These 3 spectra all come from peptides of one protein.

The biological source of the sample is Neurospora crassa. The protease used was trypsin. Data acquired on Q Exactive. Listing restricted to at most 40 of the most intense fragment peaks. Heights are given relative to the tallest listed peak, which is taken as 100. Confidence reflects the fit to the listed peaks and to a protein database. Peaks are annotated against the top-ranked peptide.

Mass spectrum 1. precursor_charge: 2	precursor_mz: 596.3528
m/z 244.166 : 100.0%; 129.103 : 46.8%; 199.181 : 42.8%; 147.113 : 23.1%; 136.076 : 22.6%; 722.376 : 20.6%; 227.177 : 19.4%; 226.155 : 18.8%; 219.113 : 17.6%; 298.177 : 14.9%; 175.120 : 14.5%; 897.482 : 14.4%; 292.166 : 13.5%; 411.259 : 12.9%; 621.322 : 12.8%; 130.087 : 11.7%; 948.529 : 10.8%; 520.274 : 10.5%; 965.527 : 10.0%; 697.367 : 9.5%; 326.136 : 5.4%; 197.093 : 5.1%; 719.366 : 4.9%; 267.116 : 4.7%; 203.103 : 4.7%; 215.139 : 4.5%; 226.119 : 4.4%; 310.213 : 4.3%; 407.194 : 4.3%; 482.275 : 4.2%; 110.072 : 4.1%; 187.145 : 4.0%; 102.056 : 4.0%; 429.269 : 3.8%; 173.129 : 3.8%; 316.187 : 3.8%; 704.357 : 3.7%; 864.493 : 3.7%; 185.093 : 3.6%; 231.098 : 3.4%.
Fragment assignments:
* 244.166 = y2
* 129.103 = y1-H2O
* 199.181 = a2
* 147.113 = y1
* 136.076 = immonium Y
* 227.177 = b2
* 226.155 = y2-H2O
* 298.177 = int. LTT-H2O
* 292.166 = int. YK
* 411.259 = b4-H2O
* 130.087 = y1-NH3
* 948.529 = b8
* 520.274 = int. LYKD
* 965.527 = y8
* 203.103 = int. TT
* 215.139 = int. LT
* 310.213 = b3-H2O
* 407.194 = int. YKD
* 187.145 = int. LT-CO
* 429.269 = b4
* 316.187 = int. LTT
* 864.493 = y7
* 185.093 = int. TT-H2O
Candidate: LLTTLYKDPK, probability 0.99

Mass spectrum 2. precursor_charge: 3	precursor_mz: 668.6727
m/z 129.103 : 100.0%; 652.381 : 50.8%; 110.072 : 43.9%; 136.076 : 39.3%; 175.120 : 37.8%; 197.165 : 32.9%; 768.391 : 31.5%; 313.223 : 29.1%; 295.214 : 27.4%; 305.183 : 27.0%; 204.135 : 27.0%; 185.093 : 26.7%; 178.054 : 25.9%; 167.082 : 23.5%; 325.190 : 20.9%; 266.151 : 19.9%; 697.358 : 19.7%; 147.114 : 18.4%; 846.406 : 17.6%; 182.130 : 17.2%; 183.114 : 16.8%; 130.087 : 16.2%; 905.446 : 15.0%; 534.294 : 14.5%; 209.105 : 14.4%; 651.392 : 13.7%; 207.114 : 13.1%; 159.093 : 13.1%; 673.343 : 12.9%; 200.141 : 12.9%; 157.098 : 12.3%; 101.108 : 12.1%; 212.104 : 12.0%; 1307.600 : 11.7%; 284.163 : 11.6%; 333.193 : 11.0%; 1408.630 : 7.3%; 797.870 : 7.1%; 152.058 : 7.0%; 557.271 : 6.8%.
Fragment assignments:
* 129.103 = y1-H2O
* 110.072 = immonium H
* 136.076 = immonium Y
* 768.391 = y7
* 313.223 = b3
* 295.214 = b3-H2O
* 305.183 = y3
* 204.135 = y2
* 185.093 = int. PS
* 167.082 = int. PS-H2O
* 266.151 = int. PSV-H2O
* 697.358 = y6
* 147.114 = y1
* 846.406 = y16(2+)
* 182.130 = b2-H2O
* 183.114 = b2-NH3
* 130.087 = y1-NH3
* 905.446 = y8
* 534.294 = y5
* 209.105 = int. AH
* 200.141 = b2
* 157.098 = int. PS-CO
* 101.108 = a1
* 1307.600 = y12
* 284.163 = int. PSV
* 1408.630 = y13
* 797.870 = y15(2+)
Candidate: KALPSVTSDEAHAYTQTGK, probability 0.99

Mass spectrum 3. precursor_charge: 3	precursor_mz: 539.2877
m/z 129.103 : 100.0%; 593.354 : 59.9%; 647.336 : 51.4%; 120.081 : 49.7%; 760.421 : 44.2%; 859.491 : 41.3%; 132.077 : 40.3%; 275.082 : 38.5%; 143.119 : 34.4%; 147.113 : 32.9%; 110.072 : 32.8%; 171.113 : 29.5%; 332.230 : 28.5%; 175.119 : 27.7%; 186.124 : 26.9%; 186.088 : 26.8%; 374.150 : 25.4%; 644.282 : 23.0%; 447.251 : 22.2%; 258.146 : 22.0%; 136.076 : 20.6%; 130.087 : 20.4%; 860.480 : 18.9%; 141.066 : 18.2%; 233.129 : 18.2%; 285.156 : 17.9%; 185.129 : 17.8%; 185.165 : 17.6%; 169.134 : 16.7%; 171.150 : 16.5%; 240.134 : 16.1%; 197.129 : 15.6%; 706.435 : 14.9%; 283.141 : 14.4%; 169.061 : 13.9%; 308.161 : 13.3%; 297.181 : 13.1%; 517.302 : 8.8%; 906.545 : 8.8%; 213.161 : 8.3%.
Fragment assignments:
* 129.103 = y1-H2O
* 647.336 = y6
* 760.421 = y7
* 859.491 = y8
* 275.082 = b2
* 147.113 = y1
* 332.230 = y3
* 374.150 = b3
* 644.282 = b6
* 130.087 = y1-NH3
* 285.156 = int. NGI
Candidate: NC[+57.0215]VVNGIVLAEDGKK, probability 0.99

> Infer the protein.
Isoleucine--tRNA ligase, cytoplasmic (NCU03575, Q1K4T0).

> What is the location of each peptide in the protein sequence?
LLTTLYKDPK (256-265), NCVVNGIVLAEDGKK (584-598), KALPSVTSDEAHAYTQTGK (911-929).

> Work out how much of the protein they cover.
Residue count: 44 covered of 1079 total (4%).